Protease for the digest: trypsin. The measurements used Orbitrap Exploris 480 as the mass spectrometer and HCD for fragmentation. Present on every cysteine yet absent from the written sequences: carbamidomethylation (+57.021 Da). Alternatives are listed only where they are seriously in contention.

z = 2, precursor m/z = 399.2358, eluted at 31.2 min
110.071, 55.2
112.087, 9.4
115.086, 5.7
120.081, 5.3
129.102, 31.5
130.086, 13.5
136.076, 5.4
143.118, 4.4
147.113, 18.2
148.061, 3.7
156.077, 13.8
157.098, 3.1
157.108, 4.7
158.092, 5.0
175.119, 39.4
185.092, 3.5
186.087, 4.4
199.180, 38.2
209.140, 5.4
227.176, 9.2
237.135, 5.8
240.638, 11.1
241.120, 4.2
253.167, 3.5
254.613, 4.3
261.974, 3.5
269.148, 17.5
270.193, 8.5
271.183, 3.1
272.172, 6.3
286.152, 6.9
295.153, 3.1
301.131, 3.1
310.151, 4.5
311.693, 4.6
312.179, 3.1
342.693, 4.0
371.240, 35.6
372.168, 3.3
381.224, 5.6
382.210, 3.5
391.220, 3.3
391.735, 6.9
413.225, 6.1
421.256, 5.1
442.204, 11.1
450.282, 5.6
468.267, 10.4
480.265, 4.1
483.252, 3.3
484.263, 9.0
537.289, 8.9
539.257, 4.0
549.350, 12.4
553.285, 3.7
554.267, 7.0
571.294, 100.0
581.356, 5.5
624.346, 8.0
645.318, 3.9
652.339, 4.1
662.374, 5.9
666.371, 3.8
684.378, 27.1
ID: ILSATHR
Posterior probability: 0.50
Competing matches: IISATHR, 0.50
I/L variants: identical fragment masses.
Precursor neutral mass: 796.457 Da
Fragment assignments for the leading candidate: {"y5+": 571.29, "immonium H": 110.07, "y1+": 175.12, "a2+": 199.18, "y6+": 684.38, "immonium R-NH3": 112.09, "b2+": 227.18, "y4+": 484.26, "y5-NH3+": 554.27, "y5++": 286.15, "y3+": 413.23, "y1-NH3+": 158.09, "y1-H2O+": 157.11, "int. ATH": 310.15, "y6++": 342.69, "y6-H2O+": 666.37, "y5-H2O+": 553.29, "y2+": 312.18, "y2-NH3+": 295.15}